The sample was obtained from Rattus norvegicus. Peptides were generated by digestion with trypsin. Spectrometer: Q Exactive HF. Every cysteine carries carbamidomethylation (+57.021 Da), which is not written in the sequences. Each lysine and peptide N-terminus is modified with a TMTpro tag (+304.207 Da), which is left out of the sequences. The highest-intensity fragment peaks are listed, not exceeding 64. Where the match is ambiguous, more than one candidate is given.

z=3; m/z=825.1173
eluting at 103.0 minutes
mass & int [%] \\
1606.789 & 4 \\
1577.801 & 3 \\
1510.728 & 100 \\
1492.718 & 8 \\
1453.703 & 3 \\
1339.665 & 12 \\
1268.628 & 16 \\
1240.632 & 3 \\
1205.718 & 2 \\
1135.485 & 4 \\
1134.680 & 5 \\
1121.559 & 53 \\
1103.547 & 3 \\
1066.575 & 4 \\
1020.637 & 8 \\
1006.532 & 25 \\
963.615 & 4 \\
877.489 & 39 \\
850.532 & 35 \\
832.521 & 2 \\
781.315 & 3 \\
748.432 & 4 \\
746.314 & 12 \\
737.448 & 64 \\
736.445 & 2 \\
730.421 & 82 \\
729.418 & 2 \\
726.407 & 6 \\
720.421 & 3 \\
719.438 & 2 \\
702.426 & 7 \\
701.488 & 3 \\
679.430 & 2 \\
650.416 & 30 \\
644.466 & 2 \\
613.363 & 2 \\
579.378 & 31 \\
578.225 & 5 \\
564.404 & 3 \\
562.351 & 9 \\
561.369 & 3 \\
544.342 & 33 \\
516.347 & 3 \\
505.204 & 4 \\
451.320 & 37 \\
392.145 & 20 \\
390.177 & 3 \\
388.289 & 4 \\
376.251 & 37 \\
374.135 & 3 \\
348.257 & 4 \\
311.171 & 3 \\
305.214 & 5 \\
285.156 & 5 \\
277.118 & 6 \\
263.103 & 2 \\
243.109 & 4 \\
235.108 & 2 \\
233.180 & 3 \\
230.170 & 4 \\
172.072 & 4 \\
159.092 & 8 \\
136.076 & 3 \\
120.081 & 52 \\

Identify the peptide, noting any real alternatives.
APAWFEDFANGLLSAQK (0.99)

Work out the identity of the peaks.
y(1) (451.320), y(2) (579.378), y(3) (650.416), y(4) (737.448), y(5) (850.532), y(6) (963.615), y(7) (1020.637), y(8) (1134.680), y(9) (1205.718), b(1) (376.251), b(3) (544.342), b(4) (730.421), b(5) (877.489), b(6) (1006.532), b(7) (1121.559), b(8) (1268.628), b(9) (1339.665), b(10) (1453.703), b(11) (1510.728), y(2)-H2O (561.369), y(2)-NH3 (562.351), y(4)-H2O (719.438), y(4)-NH3 (720.421), y(5)-H2O (832.521), b(7)-H2O (1103.547), b(11)-H2O (1492.718), b(12)-NH3 (1606.789), a(1) (348.257), a(3) (516.347), a(4) (702.426), a(8) (1240.632), int(NG) (172.072), int(DF-CO) (235.108), int(ANG) (243.109), int(DF) (263.103), int(FE) (277.118), int(NGL) (285.156), int(FED-H2O) (374.135), int(FANG) (390.177), int(FED) (392.145), int(WFED) (578.225), int(PAWFED) (746.314), F immonium (120.081), W immonium (159.092), intact tag (305.214)

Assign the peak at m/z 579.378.
That's y(2) at m/z 579.378, in other words the last 2 residues (QK), charge 1+.

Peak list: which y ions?
y1, y2, y3, y4, y5, y6, y7, y8 and y9.

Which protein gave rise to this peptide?
Transmembrane protein 94 (Tmem94, A0A8I6AA40), residues 1276 to 1292 (not unique: other genes encoding it, 1).

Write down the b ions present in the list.
b1, b3, b4, b5, b6, b7, b8, b9, b10 and b11.